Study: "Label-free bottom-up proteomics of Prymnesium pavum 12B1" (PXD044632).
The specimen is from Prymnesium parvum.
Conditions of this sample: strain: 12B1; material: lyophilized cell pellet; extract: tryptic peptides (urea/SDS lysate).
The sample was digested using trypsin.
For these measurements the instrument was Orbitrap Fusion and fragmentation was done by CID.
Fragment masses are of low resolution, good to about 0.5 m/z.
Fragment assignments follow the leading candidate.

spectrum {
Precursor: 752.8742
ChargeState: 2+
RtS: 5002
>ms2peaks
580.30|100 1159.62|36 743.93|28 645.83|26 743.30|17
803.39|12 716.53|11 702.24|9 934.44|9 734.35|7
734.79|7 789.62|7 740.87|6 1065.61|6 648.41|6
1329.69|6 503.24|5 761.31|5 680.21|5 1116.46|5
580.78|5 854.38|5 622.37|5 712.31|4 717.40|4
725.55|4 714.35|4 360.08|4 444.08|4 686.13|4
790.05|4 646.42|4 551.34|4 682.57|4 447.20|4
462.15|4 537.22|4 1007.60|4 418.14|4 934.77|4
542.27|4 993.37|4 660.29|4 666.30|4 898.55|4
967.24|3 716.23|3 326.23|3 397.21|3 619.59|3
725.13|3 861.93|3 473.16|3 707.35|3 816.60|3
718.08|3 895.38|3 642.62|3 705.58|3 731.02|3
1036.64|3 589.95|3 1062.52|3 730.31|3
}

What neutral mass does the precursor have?
It is 1503.734 Da, since (m/z − 1.00728) × 2 gives that value.

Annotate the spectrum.
y6 716.53 | y7 +S 803.39 | y8 +M 934.44 | y9 +Q 1062.52 | y10 +P 1159.62 | y10(2+) 580.30 | y11(2+) +M 645.83 | b6 702.24 | b10 1116.46 | p-18(2+) 743.93 | y6 13C 717.40

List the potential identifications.
TLMPQMSPTELTR, 99%

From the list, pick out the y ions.
y6, y7, y8, y9, y10 and y11.